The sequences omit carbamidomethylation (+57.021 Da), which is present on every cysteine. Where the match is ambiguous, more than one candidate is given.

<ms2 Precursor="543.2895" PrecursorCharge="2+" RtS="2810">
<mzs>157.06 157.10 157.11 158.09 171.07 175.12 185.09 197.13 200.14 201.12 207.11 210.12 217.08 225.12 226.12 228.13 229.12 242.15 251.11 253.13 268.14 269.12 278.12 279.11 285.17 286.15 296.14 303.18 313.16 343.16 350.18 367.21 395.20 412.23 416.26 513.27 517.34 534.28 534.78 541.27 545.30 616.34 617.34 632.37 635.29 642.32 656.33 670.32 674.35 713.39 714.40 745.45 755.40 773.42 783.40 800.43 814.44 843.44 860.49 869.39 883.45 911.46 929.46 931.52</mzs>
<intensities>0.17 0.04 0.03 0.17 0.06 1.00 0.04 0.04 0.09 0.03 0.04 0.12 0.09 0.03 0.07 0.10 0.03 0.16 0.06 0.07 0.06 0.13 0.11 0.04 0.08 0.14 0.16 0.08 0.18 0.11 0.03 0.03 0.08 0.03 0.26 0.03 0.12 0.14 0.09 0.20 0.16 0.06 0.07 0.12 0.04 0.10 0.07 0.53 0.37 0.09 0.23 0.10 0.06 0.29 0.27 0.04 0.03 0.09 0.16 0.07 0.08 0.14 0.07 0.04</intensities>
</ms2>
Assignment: [Formyl]-QRVEELQR
Probability correct: 0.90
Alternative assignments: none
Mods: formylation on the N-terminus | Explained intensity: 65% | Backbone bonds with an ion: 7 of 7 | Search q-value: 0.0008 | Protein: Oxysterol-binding protein-related protein 6 (Osbpl6, Q8BXR9) | Position in protein: 898-905 | Residues whose order the peaks leave open: none
Peak labels: 175.12 is y_1, 303.18 is y_2, 416.26 is y_3, 545.30 is y_4, 674.35 is y_5, 773.42 is y_6, 157.06 is b_1, 313.16 is b_2, 412.23 is b_3, 541.27 is b_4, 670.32 is b_5, 783.40 is b_6, 911.46 is b_7, 157.11 is y_1-H2O, 158.09 is y_1-NH3, 286.15 is y_2-NH3, 656.33 is y_5-H2O, 755.40 is y_6-H2O, 296.14 is b_2-NH3, 395.20 is b_3-NH3, 285.17 is a_2, 513.27 is a_4, 642.32 is a_5, 534.28 is prec-H2O 2+, 534.78 is prec-NH3 2+, 201.12 is int(VE-CO), 229.12 is int(VE), 242.15 is int(LQ)

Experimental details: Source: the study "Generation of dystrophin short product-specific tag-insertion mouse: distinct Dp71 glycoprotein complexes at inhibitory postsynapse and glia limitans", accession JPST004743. Species: Mus musculus. Cleavage enzyme: trypsin. The mass spectrometer used was Q Exactive, with HCD as the fragmentation method.